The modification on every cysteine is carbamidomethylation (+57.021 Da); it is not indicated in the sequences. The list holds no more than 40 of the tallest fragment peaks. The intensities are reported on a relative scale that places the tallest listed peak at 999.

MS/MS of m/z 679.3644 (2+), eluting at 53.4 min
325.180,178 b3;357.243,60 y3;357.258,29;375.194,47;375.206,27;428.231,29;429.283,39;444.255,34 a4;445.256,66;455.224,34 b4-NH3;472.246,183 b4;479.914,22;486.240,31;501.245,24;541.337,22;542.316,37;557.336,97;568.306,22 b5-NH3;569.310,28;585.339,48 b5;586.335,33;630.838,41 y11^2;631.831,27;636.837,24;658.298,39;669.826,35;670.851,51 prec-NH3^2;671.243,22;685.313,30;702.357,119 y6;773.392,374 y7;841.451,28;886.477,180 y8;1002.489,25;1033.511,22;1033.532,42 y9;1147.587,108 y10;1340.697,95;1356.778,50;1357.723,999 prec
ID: PLNFLACNAPIK
Est. probability: 0.99
Mods: only the fixed ones; Molecular formula: C62H100N16O16S; Calculated mass: 1356.7224 Da; Cleavages seen: 7 of 11; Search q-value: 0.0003; Measured neutral mass: 1356.714 Da

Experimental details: Protein cleavage by trypsin.